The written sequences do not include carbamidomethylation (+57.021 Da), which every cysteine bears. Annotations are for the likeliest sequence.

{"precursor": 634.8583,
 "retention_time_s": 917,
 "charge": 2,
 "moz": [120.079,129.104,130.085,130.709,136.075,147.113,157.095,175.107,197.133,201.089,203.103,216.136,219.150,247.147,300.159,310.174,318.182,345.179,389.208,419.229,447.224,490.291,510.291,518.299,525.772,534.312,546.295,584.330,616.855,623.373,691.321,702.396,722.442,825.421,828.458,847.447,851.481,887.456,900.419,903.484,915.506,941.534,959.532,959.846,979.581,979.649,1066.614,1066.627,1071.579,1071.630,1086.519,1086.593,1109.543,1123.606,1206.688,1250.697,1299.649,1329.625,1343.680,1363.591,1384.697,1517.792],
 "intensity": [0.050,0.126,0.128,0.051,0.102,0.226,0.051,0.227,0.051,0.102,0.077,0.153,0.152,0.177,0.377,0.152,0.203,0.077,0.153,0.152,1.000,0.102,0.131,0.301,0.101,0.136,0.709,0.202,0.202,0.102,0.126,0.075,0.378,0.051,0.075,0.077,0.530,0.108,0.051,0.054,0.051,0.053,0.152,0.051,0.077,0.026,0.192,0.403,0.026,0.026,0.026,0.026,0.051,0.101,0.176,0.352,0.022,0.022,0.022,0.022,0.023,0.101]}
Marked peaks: 147.113 y(1) +K, 310.174 y(2) +Y, 510.291 y(4) +SL, 623.373 y(5) +L, 722.442 y(6) +V, 851.481 y(7) +E, 979.581 y(8) +K, 490.291 y(8)++, 1066.614 y(9) +S, 584.330 y(10)++ +T, 203.103 b(2) +TT, 959.532 b(9), 130.085 y(1)-NH3, 828.458 b(8)-H2O, 941.534 b(9)-H2O, 175.107 a(2), 136.075 Y immonium
Rank 1: TTSKEVLSLYK - near certain, 99%
Formula: C57H97N13O19 | Bonds covered: 9 of 10 | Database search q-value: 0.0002 | Precursor neutral mass: 1267.702 Da | Order taken from the database: S8-L9

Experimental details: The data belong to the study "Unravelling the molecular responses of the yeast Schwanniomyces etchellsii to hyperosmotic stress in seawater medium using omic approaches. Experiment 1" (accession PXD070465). Experimental condition: organism: Schwanniomyces etchellsii; strain: CECT 11406; material: yeast cells. Digestion: trypsin. Note that the instrument was TripleTOF 6600+.